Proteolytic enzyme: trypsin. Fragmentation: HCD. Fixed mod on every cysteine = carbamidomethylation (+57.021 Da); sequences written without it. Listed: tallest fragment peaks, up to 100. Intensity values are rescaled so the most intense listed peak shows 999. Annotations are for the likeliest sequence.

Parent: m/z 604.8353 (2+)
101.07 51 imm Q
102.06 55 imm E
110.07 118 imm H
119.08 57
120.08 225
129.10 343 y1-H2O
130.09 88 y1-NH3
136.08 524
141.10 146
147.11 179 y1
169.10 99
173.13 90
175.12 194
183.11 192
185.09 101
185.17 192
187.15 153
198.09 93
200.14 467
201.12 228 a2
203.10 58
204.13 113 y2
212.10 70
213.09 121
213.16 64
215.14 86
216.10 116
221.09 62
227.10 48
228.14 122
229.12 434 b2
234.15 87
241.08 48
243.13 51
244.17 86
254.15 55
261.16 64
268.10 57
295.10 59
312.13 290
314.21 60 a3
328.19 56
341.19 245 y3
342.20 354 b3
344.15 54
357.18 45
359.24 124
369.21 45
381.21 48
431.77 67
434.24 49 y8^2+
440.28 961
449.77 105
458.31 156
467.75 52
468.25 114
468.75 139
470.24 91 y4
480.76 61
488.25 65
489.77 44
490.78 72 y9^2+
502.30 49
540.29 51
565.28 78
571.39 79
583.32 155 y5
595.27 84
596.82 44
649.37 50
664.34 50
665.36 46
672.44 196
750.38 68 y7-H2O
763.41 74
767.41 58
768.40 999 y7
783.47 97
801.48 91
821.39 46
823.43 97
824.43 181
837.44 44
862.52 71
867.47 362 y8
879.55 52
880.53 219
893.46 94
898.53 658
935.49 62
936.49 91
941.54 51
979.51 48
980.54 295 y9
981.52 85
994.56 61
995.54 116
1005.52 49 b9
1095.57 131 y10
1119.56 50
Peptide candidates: {"LDLVGQLEHGK": "firm, 99%"}
PTMs: none | Calculated monoisotopic mass: 1207.6561 Da | Mass error: -0.0 ppm | Matched intensity: 33% | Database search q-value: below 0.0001 | Order not fixed by the main ion series: G5-Q6